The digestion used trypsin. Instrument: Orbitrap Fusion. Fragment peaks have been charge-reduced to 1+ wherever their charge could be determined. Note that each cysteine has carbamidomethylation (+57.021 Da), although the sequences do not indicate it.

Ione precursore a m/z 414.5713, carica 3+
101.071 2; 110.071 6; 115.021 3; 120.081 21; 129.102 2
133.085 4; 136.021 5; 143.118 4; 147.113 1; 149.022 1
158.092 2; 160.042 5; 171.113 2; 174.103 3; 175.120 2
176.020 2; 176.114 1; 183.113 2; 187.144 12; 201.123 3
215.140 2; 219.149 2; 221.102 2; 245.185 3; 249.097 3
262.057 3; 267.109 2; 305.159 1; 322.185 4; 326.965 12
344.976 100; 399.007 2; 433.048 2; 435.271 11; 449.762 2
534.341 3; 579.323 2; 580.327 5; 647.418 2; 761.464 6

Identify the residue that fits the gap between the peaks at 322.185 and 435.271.
With a residue mass of 113.084, leucine or isoleucine (L/I) matches the gap of 113.086.

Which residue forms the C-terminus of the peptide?
R, arginine.

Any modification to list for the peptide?
No, there is none to report.

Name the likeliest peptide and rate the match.
* TLEHNLVLFR, probability 0.99

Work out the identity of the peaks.
175.120 y1 +R, 322.185 y2 +F, 435.271 y3 +L, 534.341 y4 +V, 647.418 y5 +L, 761.464 y6 +N, 449.762 y7^2+ +H, 215.140 b2 +TL, 158.092 y1-NH3, 305.159 y2-NH3, 187.144 a2, 110.071 immonium H, 120.081 immonium F